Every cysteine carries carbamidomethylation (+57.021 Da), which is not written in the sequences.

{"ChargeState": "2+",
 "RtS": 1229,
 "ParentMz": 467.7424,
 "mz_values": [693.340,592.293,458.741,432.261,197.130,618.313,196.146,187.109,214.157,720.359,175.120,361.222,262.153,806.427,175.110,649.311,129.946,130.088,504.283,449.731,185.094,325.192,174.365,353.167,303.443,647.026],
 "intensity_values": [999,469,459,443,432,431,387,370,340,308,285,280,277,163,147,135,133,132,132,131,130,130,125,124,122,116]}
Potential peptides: {"QLTCAVSR": 0.99}
Mods: only the fixed ones | Molecular formula: C37H67N13O13S | Monoisotopic mass: 933.4702 Da | Mass error: +0.0 ppm | Backbone bonds with an ion: 7 of 7 | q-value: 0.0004 | Source protein: Nuclear receptor-binding protein homolog (LOC113508812, A0A7E5X4W5) | Position in protein: 451-458 | Species: Trichoplusia ni | Precursor neutral mass: 933.470 Da | Residues whose order the peaks leave open: none
Peak identities:
  175.120 y1
  262.153 y2
  361.222 y3
  432.261 y4
  592.293 y5
  693.340 y6
  806.427 y7
  325.192 b3-H2O
  214.157 a2
  458.741 prec-H2O++
  187.109 int. VS

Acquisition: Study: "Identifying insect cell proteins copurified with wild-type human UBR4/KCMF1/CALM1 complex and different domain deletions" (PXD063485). Source organism: Trichoplusia ni. Experimental condition: strain: High Five cells; material: purified recombinant human UBR4/KCMF1/CALM1 complex with copurified insect proteins; extract: HisTrap affinity and size-exclusion purification. The peptides come from proteins digested with trypsin. How were the spectra acquired? On Orbitrap Exploris 480, using HCD.